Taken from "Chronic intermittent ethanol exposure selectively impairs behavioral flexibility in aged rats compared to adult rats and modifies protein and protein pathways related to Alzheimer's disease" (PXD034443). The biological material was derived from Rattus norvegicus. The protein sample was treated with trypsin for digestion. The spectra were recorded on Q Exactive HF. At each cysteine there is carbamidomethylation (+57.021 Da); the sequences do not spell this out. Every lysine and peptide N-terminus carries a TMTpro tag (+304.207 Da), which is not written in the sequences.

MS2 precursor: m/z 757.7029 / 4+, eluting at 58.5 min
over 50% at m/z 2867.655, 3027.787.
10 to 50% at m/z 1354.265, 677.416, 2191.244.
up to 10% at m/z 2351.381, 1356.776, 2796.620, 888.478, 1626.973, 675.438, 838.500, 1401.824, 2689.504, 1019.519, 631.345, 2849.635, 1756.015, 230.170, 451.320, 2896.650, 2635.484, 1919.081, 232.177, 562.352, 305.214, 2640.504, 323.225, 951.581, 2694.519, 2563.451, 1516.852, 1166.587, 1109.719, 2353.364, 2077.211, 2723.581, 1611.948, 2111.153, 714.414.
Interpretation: GTVLYLQKDEYKPEK
Confidence: very high
Modified residues: only the fixed ones
Calculated mass: 3026.7798 Da
Precursor mass error: +0.9 ppm
Intensity explained: 40%
Backbone bonds with an ion: 10 of 14
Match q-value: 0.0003
Protein match: Pleckstrin and Sec7 domain containing 3 (Psd3, A0A8I5Y8H6)
Position in protein: 1069-1083
Organism: Rattus norvegicus
Order taken from the database: G1-V3, Q7-K8, P13-E14
What each peak is: 305.214 intact tag | 451.320 y1 | 562.352 b3 | 675.438 b4 | 677.416 y3 | 838.500 b5 | 951.581 b6 | 1109.719 y4 | 1401.824 y6 | 1516.852 y7 | 1626.973 b9 | 1756.015 b10 | 1919.081 b11 | 2077.211 y9 | 2351.381 b12 | 2353.364 y11 | 3027.787 prec